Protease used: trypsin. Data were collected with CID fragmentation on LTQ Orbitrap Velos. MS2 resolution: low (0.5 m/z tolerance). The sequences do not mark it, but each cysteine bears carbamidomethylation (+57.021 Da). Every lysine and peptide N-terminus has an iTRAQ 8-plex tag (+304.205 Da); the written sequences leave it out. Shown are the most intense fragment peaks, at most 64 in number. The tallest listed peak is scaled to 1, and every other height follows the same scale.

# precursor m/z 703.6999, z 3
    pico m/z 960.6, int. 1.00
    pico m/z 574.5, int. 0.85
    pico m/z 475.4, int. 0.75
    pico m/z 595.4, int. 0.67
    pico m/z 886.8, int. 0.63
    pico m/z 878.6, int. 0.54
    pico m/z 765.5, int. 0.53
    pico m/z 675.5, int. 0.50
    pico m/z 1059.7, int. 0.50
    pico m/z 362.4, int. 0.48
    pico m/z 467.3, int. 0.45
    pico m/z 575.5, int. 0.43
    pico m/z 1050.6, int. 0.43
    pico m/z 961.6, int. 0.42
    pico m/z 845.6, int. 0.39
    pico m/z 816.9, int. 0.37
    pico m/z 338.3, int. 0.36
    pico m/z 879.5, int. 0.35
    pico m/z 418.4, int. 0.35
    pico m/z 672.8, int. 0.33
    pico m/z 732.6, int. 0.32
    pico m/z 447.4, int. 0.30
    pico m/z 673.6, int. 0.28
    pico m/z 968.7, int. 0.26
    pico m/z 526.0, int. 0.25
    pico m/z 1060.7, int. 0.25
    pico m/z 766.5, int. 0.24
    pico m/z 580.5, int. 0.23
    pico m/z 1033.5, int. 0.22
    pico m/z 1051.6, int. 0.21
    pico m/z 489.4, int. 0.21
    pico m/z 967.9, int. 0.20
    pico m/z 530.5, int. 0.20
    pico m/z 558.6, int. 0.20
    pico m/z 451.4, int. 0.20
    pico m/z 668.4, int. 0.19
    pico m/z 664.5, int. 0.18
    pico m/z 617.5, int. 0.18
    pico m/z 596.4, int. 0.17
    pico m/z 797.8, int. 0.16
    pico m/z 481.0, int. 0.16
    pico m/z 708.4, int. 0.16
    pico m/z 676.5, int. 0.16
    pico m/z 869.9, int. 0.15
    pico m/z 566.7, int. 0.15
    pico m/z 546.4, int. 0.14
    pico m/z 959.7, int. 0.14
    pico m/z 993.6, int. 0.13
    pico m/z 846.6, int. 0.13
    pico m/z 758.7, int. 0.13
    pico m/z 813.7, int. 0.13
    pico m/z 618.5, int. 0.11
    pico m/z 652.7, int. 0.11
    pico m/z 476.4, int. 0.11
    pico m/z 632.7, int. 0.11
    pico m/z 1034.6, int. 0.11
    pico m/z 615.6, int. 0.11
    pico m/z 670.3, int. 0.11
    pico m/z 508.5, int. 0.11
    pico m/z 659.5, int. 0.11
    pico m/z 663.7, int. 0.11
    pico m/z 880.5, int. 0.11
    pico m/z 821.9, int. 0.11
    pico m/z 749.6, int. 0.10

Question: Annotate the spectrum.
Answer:
y_2 +YR: 338.3
y_3 +E: 467.3
y_4 +Q: 595.4
y_5 +L: 708.4
y_6 +G: 765.5
y_7 +N: 879.5
y_8 +N: 993.6
y_9 +G: 1050.6
y_9²⁺: 526.0
b_1 +L: 418.4
b_2 +A: 489.4
b_3 +Q: 617.5
b_4 +D: 732.6
b_5 +L: 845.6
b_6 +D: 960.6
b_7 +V: 1059.7
b_10²⁺ +GNN: 672.8
b_14²⁺: 886.8
y_9-NH3: 1033.5
y_4+i: 596.4
y_6+i: 766.5
y_7+i: 880.5
b_6+i: 961.6
y_9-NH3+i: 1034.6
y_9+i: 1051.6
b_7+i: 1060.7

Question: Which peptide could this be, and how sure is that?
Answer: LAQDLDVGNNGLQEYR
P(correct): 99%

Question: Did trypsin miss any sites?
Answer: It has none.

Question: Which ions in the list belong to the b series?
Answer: b1, b2, b3, b4, b5, b6, b7, b10 and b14.